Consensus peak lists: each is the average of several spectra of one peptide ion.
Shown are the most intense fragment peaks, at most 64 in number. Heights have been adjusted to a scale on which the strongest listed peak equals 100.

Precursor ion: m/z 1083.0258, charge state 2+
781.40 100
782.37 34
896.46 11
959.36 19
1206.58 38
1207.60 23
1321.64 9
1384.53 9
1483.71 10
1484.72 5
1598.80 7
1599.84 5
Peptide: MHANLDYNPNVDPVAPLER
Probability: 0.90
Modifications: none
Monoisotopic mass: 2164.0371 Da
Share of listed intensity explained: 97%
Peak labels:
781.40 100 y7
782.37 34 y7 13C
896.46 11 y8
959.36 19 b8
1206.58 38 y11
1207.60 23 y11 13C
1321.64 9 ?
1384.53 9 b12
1483.71 10 y13
1484.72 5 y13 13C
1598.80 7 y14
1599.84 5 y14 13C

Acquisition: Sample organism: Zea mays. The spectra were recorded with HCD fragmentation. Expect fragment mass errors of up to 0.5 m/z.